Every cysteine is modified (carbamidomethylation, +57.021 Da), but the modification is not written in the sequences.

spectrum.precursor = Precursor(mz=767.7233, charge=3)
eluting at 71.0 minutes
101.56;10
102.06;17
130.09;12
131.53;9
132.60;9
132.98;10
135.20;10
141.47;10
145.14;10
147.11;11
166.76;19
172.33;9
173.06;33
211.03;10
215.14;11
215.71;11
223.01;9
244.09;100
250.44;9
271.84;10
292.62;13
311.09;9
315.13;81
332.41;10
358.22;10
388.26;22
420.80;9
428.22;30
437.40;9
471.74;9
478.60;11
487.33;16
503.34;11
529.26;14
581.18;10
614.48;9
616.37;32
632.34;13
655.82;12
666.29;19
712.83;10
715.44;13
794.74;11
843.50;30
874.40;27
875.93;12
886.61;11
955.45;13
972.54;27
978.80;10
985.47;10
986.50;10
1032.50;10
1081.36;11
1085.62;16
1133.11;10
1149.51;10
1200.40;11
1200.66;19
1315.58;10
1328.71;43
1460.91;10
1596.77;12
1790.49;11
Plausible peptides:
- [Carbamyl]-EAALTSEEVGADLEQVEVLQK | high, 99%
Modified residues: carbamylation on the N-terminus
Molecular formula: C97H161N25O39
Monoisotopic mass: 2300.1384 Da
Error: +4.2 ppm
Share of listed intensity explained: 52%
Bonds covered: 15 of 20
Species: Homo sapiens
Precursor neutral mass: 2300.148 Da
Peak identities: {"E immonium": 102.06, "y(1)-NH3": 130.09, "y(1)": 147.11, "b(1)": 173.06, "LT internal": 215.14, "b(2)": 244.09, "b(3)": 315.13, "y(6) 2+": 358.22, "y(3)": 388.26, "b(4)": 428.22, "y(4)": 487.33, "b(5)": 529.26, "y(5)": 616.37, "y(6)": 715.44, "y(7)": 843.50, "y(8)": 972.54, "y(9)": 1085.62, "y(10)": 1200.66, "y(12)": 1328.71}

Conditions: The biological source of the sample is Homo sapiens. Experimental condition: clinical group: histologically normal; time: adult; material: heart; extract: basic reversed-phase peptide fractionation; method: basic reversed-phase fractionation, LTQ Orbitrap Velos; fraction: 26. Protein cleavage by trypsin. MS/MS fragmentation: HCD.